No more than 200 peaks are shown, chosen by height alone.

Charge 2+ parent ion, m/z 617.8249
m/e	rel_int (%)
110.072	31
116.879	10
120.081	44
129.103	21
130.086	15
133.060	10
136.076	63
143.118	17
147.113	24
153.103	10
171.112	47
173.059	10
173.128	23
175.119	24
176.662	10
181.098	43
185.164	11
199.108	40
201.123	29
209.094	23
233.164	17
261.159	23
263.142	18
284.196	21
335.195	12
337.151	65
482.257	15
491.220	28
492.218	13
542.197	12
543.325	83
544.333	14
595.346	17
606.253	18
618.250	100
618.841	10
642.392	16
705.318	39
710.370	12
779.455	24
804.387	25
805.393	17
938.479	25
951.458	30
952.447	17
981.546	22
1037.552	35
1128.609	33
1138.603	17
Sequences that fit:
#1 GLIFVVDSNDR | 0.99
Modified residues: none; Calculated mass: 1233.6354 Da; Matched intensity: 25%; Cleavages seen: 7 of 10; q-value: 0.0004; Neutral mass: 1233.635 Da; Termini: one end was not made by the enzyme; Order not fixed by the main ion series: G1-L2, S8-D10
Peak assignments:
* 175.119 = y1
* 491.220 = y4
* 606.253 = y5
* 705.318 = y6
* 804.387 = y7
* 951.458 = y8
* 171.112 = b2
* 284.196 = b3
* 153.103 = b2-H2O
* 143.118 = a2
* 120.081 = imm. F
* 805.393 = y7 isotope

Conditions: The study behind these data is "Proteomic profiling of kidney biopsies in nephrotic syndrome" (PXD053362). Species: Homo sapiens. Digest: trypsin. Acquisition: HCD on Orbitrap Exploris 480.